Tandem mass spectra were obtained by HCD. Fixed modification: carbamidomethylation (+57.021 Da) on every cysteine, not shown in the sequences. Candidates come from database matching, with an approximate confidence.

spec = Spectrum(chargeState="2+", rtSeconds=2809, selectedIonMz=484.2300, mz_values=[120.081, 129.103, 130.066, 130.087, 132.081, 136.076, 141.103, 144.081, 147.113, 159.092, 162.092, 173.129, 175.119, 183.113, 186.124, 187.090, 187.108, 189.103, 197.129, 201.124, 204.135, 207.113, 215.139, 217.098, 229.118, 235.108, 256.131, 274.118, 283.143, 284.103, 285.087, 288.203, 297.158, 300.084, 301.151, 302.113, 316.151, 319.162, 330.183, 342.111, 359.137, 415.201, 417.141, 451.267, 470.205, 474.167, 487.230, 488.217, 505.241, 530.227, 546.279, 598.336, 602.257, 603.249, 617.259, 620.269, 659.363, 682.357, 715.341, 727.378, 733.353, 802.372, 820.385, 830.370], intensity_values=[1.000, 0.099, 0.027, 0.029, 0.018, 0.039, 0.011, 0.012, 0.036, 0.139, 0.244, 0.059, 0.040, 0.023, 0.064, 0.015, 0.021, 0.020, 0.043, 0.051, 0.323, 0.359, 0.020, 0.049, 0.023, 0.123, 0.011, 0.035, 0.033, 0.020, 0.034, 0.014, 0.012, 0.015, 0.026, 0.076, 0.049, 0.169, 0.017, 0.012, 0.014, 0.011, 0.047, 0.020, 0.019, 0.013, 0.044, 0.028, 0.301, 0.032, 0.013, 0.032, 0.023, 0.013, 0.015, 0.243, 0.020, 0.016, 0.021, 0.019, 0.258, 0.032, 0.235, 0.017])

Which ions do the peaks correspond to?
147.113 is y_1; 204.135 is y_2; 319.162 is y_3; 505.241 is y_4; 620.269 is y_5; 733.353 is y_6; 820.385 is y_7; 235.108 is b_2; 129.103 is y_1-H2O; 130.087 is y_1-NH3; 186.124 is y_2-H2O; 187.108 is y_2-NH3; 301.151 is y_3-H2O; 487.230 is y_4-H2O; 488.217 is y_4-NH3; 602.257 is y_5-H2O; 715.341 is y_6-H2O; 802.372 is y_7-H2O; 217.098 is b_2-H2O; 330.183 is b_3-H2O; 207.113 is a_2; 173.129 is internal SL-CO; 183.113 is internal SL-H2O; 201.124 is internal SL; 229.118 is internal LD; 274.118 is internal DW-CO; 302.113 is internal DW; 316.151 is internal SLD; 359.137 is internal WDG; 415.201 is internal LDW; 417.141 is internal DWD; 530.227 is internal LDWD; 120.081 is imm(F); 159.092 is imm(W)

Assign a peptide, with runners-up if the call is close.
{"FSLDWDGK": 0.99}